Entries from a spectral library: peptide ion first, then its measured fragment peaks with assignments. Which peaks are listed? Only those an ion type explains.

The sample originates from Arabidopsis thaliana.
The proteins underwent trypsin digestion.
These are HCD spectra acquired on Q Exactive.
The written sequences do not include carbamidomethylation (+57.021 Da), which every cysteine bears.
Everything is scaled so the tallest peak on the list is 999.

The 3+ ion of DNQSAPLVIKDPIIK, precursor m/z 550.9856
> 183.149	155 [internal PL-CO]
> 202.082	115 [a2]
> 211.144	192 [internal PL]
> 212.067	131 [b2-H2O]
> 213.051	211 [b2-NH3]
> 216.098	83 [internal QS]
> 230.077	496 [b2]
> 242.187	61 [y2-H2O]
> 260.197	156 [y2]
> 310.213	131 [internal PLV]
> 341.109	96 [b3-NH3]
> 357.233	47 [y6^2]
> 358.136	108 [b3]
> 423.298	46 [internal PLVI]
> 428.141	47 [b4-NH3]
> 470.334	661 [y4]
> 474.630	53 [y13^3]
> 519.849	111 [y9^2]
> 544.983	48 [p-H2O^3]
> 545.311	121 [p-NH3^3]
> 567.352	47 [y5-H2O]
> 568.377	999 [y10^2]
> 585.362	136 [y5]
> 603.895	536 [y11^2]
> 647.411	803 [y12^2]
> 666.421	102 [internal PLVIKD]
> 702.437	133 [y13-H2O^2]
> 702.927	290 [y13-NH3^2]
> 703.430	292 [y13-NH3^2+i]
> 711.440	350 [y13^2]
> 713.455	191 [y6]
> 826.542	243 [y7]
> 925.607	189 [y8]
> 1038.686	49 [y9]
> 1135.744	120 [y10]
Confidence in the match: 0.99

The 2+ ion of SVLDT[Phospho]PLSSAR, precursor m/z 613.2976
> 159.113	999 [a2]
> 175.119	83 [y1]
> 183.149	64 [internal PL-CO]
> 187.108	818 [b2]
> 201.123	36 [internal LS]
> 211.144	36 [internal PL]
> 229.118	79 [internal LD]
> 246.155	37 [y2]
> 300.192	148 [b3]
> 315.682	83 [y6^2]
> 333.189	114 [y3]
> 357.201	483 [y7-H3PO4^2]
> 410.133	123 [internal LDT[Phospho]]
> 414.715	232 [y8-H3PO4^2]
> 420.220	202 [y4]
> 463.699	31 [y8^2]
> 471.257	308 [y9-H3PO4^2]
> 498.257	73 [b5-H3PO4]
> 511.236	35 [y9-H2O^2]
> 520.245	795 [y9^2]
> 533.306	85 [y5]
> 564.307	304 [p-H3PO4^2]
> 569.776	32 [y10^2]
> 604.788	26 [p-NH3^2]
> 630.357	899 [y6]
> 713.394	342 [y7-H3PO4]
> 793.355	33 [y7-H2O]
> 811.370	99 [y7]
> 828.422	443 [y8-H3PO4]
> 926.398	529 [y8]
> 941.506	326 [y9-H3PO4]
> 1021.466	24 [y9-H2O]
> 1039.482	377 [y9]
Confidence in the match: 0.99

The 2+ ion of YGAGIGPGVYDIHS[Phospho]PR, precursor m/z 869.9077
> 175.119	116 [y1]
> 221.092	92 [b2]
> 272.172	641 [y2]
> 292.130	71 [b3]
> 299.172	129 [internal GAGI]
> 321.156	68 [a4]
> 341.194	71 [y3-H3PO4]
> 349.151	282 [b4]
> 417.213	119 [internal PGVY]
> 434.240	489 [a5]
> 439.170	119 [y3]
> 462.235	157 [b5]
> 478.252	114 [y4-H3PO4]
> 491.262	219 [a6]
> 501.247	115 [b6-H2O]
> 519.258	73 [b6]
> 561.788	91 [y10-H3PO4^2]
> 576.231	92 [y4]
> 590.301	192 [y11-H3PO4^2]
> 591.339	130 [y5-H3PO4]
> 610.776	100 [y10^2]
> 639.289	319 [y11^2]
> 675.353	54 [y13-H3PO4^2]
> 689.312	123 [y5]
> 695.830	66 [y12^2]
> 706.363	79 [y6-H3PO4]
> 724.339	109 [y13^2]
> 754.385	57 [b9-H2O]
> 759.859	121 [y14^2]
> 772.402	108 [b9]
> 804.340	86 [y6]
> 820.912	999 [p-H3PO4^2]
> 860.893	170 [p-H2O^2]
> 967.404	235 [y7]
> 1025.523	88 [y9-H3PO4]
> 1122.570	399 [y10-H3PO4]
> 1179.592	672 [y11-H3PO4]
> 1220.546	345 [y10]
> 1277.568	538 [y11]
> 1300.629	89 [b13]
> 1369.657	189 [b14-H3PO4]
Confidence in the match: 0.90

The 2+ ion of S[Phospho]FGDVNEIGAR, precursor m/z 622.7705
> 175.119	222 [y1]
> 217.097	111 [b2-H3PO4]
> 274.119	575 [b3-H3PO4]
> 287.079	83 [a2]
> 303.178	262 [y3]
> 315.075	71 [b2]
> 389.146	314 [b4-H3PO4]
> 416.262	205 [y4]
> 488.214	149 [b5-H3PO4]
> 545.305	112 [y5]
> 573.781	999 [p-H3PO4^2]
> 659.347	625 [y6]
> 731.299	66 [b7-H3PO4]
> 758.415	264 [y7]
> 844.385	60 [b8-H3PO4]
> 873.443	590 [y8]
> 930.464	518 [y9]
Confidence in the match: 0.99